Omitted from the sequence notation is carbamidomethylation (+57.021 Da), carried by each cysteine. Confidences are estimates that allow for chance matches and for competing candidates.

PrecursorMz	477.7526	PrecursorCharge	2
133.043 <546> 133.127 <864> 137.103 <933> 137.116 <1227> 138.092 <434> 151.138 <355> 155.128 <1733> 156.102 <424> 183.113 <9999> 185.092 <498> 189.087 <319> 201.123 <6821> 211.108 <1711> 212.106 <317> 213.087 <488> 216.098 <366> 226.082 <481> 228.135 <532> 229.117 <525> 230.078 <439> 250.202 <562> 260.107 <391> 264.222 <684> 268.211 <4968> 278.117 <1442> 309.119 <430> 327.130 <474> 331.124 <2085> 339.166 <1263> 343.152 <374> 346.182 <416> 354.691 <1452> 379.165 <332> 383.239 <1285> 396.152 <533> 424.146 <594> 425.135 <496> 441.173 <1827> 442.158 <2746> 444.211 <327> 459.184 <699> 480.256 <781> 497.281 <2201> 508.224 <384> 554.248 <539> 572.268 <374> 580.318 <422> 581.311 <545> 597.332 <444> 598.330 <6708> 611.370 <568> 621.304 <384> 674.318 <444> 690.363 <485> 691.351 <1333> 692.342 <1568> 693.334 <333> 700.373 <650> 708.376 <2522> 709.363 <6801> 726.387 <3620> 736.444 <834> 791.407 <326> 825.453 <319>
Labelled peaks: y1-H2O = 137.116 | y1 = 155.128 | a2 = 201.123 | b2-H2O = 211.108 | int TN = 216.098 | int VQ = 228.135 | b2 = 229.117 | int ND = 230.078 | y2-H2O = 250.202 | y2 = 268.211 | int TND = 331.124 | b3-H2O = 339.166 | y6-H2O++ = 354.691 | y3 = 383.239 | int TNDL = 444.211 | int QTND = 459.184 | y4-NH3 = 480.256 | y4 = 497.281 | b5 = 572.268 | y5-H2O = 580.318 | y5 = 598.330 | y6-H2O = 708.376 | y6-NH3 = 709.363 | y6 = 726.387 | y7 = 825.453
Ranked matches:
1. EVQTNDLK[+8.0142] | near certain, 99%
Modifications: a heavy SILAC label on K8
Mass error: -0.3 ppm
Explained intensity: 59%
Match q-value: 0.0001
Source protein: Small ribosomal subunit protein eS1 (RPS3A, P61247)
Residues: 175-182
Organism: Homo sapiens

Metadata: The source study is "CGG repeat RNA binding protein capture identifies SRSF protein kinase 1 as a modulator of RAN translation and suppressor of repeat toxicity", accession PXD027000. The origin of the sample is Homo sapiens. Digestion: trypsin. Recorded with HCD fragmentation (instrument: Orbitrap Fusion).